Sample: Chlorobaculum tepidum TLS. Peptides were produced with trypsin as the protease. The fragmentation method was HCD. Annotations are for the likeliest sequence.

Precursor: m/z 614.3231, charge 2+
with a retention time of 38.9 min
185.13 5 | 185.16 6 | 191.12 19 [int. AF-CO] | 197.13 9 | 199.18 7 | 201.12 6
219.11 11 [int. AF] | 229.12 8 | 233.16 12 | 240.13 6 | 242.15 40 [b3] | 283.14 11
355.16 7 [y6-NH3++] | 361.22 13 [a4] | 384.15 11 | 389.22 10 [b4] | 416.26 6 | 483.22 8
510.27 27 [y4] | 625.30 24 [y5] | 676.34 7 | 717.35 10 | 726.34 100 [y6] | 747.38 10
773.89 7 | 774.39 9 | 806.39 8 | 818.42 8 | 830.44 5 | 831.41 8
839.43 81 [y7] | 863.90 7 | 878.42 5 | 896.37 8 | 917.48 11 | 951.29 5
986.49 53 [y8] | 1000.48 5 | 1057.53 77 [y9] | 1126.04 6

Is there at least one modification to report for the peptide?
No reportable modification.

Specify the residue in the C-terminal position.
Arginine [R].

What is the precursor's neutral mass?
Applying (m/z − 1.00728) × 2 yields 1226.632 Da.

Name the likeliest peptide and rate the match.
- AVAFITDTAYR [high, 99%]

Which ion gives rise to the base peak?
The annotation at m/z 726.34 is y6, which stands for the last 6 residues (TDTAYR), charge 1+.